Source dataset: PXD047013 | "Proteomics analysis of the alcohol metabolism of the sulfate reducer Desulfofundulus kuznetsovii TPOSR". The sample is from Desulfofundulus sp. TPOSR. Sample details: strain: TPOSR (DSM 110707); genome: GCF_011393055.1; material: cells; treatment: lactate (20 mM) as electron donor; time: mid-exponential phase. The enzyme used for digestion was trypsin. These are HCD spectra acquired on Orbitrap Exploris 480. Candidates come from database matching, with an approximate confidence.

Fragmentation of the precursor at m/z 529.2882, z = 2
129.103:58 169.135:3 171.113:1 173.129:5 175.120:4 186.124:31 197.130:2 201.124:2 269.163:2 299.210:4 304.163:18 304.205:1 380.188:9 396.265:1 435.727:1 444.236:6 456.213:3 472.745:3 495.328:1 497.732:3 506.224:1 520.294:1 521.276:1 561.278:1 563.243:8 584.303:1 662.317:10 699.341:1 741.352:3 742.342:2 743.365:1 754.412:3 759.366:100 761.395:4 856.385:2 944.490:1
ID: LGKPVGSDER
P(correct): 0.99
PTMs: none; Chemical formula: C44H76N14O16; Cleavages seen: 8 of 9; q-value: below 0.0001; From protein: Farnesyl diphosphate synthase (SAMN02745219_02213, A0A1M6I681); Residues: 235-244; Observed mass: 1056.562 Da
Annotation:
169.14,PV-CO internal
171.11,b2
175.12,y1
186.12,GK internal
197.13,PV internal
299.21,b3
304.16,y2
380.19,y7^2+
396.27,b4
435.73,y8-NH3^2+
444.24,y8^2+
456.21,PVGSD internal
472.75,y9^2+
495.33,b5
506.22,y4
563.24,y5
662.32,y6
741.35,y7-H2O
742.34,y7-NH3
754.41,b8
759.37,y7
944.49,y9